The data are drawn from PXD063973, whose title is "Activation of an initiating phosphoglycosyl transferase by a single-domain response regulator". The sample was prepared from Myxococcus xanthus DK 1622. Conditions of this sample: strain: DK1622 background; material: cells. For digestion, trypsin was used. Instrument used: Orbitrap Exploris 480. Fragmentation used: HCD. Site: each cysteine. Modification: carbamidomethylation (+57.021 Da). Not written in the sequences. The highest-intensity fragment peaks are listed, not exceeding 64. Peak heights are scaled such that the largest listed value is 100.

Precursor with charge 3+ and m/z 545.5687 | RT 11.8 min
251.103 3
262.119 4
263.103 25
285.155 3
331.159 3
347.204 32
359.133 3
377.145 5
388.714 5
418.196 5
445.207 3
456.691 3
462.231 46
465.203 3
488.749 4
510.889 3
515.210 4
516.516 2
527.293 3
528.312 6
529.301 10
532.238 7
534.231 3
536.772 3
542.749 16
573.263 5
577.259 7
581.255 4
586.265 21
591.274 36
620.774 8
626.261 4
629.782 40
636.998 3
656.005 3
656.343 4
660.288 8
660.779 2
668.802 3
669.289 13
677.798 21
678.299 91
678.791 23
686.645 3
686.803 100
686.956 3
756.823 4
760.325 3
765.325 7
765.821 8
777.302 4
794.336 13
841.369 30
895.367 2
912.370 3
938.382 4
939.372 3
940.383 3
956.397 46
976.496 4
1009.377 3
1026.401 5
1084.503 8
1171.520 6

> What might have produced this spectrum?
1. DFNSSKDYSEDTAR [99%]

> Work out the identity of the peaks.
- 686.803: y12(2+)
- 678.299: y6
- 462.231: y4
- 956.397: y8
- 629.782: y11(2+)
- 591.274: y5
- 347.204: y3
- 841.369: y7
- 263.103: b2
- 586.265: y10(2+)
- 677.798: y12-18(2+)
- 542.749: y9(2+)
- 794.336: b7
- 620.774: y11-18(2+)
- 660.288: y6-18
- 577.259: y10-18(2+)
- 1171.520: y10
- 418.196: int(SSKD)
- 377.145: b3
- 573.263: y5-18
- 262.119: int(FN)
- 938.382: y8-18
- 777.302: b7-17
- 534.231: y9-17(2+)
- 331.159: int(SKD)
- 445.207: y4-17
- 359.133: b3-18
- 251.103: int(YS)

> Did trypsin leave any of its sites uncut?
It contains 1, located after K6.

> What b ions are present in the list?
b2, b3 and b7.